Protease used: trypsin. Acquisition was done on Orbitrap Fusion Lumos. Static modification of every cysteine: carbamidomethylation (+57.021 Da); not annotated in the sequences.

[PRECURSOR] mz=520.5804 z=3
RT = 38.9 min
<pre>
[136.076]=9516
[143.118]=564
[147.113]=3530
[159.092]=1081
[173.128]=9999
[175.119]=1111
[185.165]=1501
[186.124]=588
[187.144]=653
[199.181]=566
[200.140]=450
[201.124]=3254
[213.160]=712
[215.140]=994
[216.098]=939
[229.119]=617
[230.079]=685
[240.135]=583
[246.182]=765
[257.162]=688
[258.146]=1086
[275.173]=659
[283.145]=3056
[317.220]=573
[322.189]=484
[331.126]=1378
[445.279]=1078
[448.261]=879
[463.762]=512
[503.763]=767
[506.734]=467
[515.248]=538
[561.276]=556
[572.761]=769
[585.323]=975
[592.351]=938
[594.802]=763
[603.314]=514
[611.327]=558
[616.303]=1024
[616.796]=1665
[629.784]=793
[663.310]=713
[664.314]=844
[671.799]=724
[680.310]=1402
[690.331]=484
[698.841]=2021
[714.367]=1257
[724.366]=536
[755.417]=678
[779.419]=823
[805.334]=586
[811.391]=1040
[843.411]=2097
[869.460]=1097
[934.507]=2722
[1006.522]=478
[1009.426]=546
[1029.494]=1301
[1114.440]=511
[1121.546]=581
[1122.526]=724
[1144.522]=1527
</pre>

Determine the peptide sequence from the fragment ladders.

For the precursor at m/z 520.5804 in charge state 3+, the neutral mass is 1558.719 Da.

y ladder from the C-terminus, baseline water + proton = 19.018:
y1 147.113: +128.095 = K
y2 246.182: +99.069 = V
y3 317.220: +71.038 = A
y4 448.261: +131.041 = M
y5 585.323: +137.062 = H
y6 714.367: +129.044 = E
y7 843.411: +129.044 = E
y8 1029.494: +186.083 = W
y9 1144.522: +115.028 = D
Taking the last y ion from MH+ leaves 415.20 = unidentified residues

Together the steps give {415.20}DWEEHMAVK, with each open stretch written as its mass.

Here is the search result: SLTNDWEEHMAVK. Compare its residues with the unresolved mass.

Gap 415.20 -> SLTN (415.207)
Total: 1558.709 Da calculated, 1558.719 Da from the precursor.

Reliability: fairly high, 90%
Peaks accounted for:
| m/z | ion |
|---|---|
| 147.113 | y1 |
| 246.182 | y2 |
| 317.220 | y3 |
| 448.261 | y4 |
| 585.323 | y5 |
| 714.367 | y6 |
| 843.411 | y7 |
| 1029.494 | y8 |
| 515.248 | y8^2 |
| 1144.522 | y9 |
| 572.761 | y9^2 |
| 629.784 | y10^2 |
| 680.310 | y11^2 |
| 201.124 | b2 |
| 506.734 | y8-NH3^2 |
| 671.799 | y11-NH3^2 |
| 173.128 | a2 |
| 331.126 | int(TND) |
| 159.092 | imm(W) |